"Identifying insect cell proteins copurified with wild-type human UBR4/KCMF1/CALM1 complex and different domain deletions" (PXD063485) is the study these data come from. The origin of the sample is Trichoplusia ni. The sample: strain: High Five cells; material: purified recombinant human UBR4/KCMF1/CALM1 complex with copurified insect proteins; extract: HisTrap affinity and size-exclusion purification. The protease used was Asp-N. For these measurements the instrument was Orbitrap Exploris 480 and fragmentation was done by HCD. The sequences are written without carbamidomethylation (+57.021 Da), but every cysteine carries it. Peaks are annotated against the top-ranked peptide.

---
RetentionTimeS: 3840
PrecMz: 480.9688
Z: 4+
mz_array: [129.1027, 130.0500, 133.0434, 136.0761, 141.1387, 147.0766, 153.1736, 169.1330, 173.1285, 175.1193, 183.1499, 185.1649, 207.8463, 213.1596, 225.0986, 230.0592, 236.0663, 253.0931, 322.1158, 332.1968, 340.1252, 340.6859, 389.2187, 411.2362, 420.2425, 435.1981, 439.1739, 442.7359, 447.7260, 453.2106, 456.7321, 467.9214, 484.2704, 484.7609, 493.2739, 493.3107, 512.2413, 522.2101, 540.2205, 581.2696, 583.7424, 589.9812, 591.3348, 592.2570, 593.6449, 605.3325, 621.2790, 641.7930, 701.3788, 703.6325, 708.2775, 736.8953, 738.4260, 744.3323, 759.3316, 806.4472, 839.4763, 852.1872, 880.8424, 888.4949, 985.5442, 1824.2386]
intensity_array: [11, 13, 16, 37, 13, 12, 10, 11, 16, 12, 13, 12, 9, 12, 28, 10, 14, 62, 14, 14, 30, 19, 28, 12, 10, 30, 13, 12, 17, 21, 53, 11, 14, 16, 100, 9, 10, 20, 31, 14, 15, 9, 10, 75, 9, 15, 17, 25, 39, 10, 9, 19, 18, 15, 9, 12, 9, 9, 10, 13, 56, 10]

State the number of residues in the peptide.
A total of 14 residues.

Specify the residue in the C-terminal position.
Arginine, written R.

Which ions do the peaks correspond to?
y1 (175.1193), y4^2+ (340.6859), y7^2+ (512.2413), y8^2+ (592.2570), y9^2+ (641.7930), b2 (253.0931), b3 (439.1739), b4 (540.2205), y8-NH3^2+ (583.7424), b4-H2O (522.2101), b5-H2O (621.2790), a2 (225.0986), imm(C(cam)) (133.0434), imm(Y) (136.0761)

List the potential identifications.
DHWTVVCNNDYWRR (confidence 99%)

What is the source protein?
Stromal cell-derived factor 2 (LOC113492843, A0A7E5VDG0), residues 143 to 156.

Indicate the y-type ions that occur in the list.
y1, y4, y7, y8 and y9.